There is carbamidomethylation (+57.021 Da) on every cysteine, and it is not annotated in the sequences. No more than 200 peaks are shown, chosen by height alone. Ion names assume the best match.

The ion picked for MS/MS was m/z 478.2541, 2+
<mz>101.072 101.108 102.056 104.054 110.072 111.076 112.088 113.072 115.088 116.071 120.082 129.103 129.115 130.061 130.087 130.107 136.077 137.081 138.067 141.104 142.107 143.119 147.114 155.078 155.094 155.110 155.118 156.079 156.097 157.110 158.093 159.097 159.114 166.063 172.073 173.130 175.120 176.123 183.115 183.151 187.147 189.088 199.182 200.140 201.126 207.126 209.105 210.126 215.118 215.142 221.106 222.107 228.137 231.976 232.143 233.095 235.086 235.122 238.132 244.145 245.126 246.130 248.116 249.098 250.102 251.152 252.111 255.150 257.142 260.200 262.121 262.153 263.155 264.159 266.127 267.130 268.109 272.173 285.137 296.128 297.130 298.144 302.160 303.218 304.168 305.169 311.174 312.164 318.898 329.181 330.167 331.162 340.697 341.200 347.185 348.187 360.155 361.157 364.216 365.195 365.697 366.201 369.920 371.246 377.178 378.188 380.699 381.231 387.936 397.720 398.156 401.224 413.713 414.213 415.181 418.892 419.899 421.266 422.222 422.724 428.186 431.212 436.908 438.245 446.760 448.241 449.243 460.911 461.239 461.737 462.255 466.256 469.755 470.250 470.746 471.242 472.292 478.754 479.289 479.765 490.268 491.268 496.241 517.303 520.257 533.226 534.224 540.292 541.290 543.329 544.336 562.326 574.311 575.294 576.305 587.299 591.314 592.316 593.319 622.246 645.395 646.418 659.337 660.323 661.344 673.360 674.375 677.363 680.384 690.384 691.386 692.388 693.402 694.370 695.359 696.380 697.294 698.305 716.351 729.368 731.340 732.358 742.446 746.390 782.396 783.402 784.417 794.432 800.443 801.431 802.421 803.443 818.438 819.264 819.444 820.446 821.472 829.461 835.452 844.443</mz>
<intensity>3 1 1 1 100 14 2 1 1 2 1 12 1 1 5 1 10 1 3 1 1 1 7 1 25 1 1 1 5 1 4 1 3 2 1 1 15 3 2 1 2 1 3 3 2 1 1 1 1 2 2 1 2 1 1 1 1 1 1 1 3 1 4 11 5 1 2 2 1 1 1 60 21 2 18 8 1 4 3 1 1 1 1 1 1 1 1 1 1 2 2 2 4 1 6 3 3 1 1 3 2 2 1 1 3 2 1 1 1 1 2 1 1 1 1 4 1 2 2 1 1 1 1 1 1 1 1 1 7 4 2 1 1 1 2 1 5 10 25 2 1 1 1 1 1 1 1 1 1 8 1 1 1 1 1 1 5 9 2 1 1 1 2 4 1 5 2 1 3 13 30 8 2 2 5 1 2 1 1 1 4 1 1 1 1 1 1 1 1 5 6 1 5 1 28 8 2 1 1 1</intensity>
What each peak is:
110.07,H immonium
262.15,y2
263.16,y2 M+1
266.13,b2
175.12,y1
111.08,H immonium M+1
690.38,y6
249.10,b2-NH3
267.13,b2 M+1
347.19,b3-H2O
818.44,y7
591.31,y5
673.36,y6-NH3
248.12,b2-H2O
158.09,y1-NH3
365.20,b3
101.07,Q immonium
245.13,y2-NH3
377.18,y3
200.14,internal QV-CO
176.12,y1 M+1
360.16,y3-NH3
201.13,internal VT
330.17,internal TID
215.14,internal TI
228.14,internal QV
112.09,R-NH3 immonium
264.16,y2 M+2
183.12,internal VT-H2O
187.15,internal TI-CO
238.13,a2
246.13,y2-NH3 M+1
159.10,y1-NH3 M+1
157.11,y1-H2O
490.27,y4
173.13,internal VT-CO
129.12,R immonium
361.16,y3-NH3 M+1
244.15,y2-H2O
First choice: HQVTIDSR
Est. probability: 99%
Mods: none; Calculated mass: 954.4883 Da; Explained intensity: 45%; Bond coverage: 7 of 7; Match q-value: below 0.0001; Measured neutral mass: 954.494 Da; Order taken from the database: none

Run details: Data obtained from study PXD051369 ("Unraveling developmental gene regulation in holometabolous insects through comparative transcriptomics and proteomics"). Sample source (organism): Bombyx mori. Proteolysis was carried out with trypsin. Mass spectrometer Orbitrap Exploris 480, fragmentation HCD.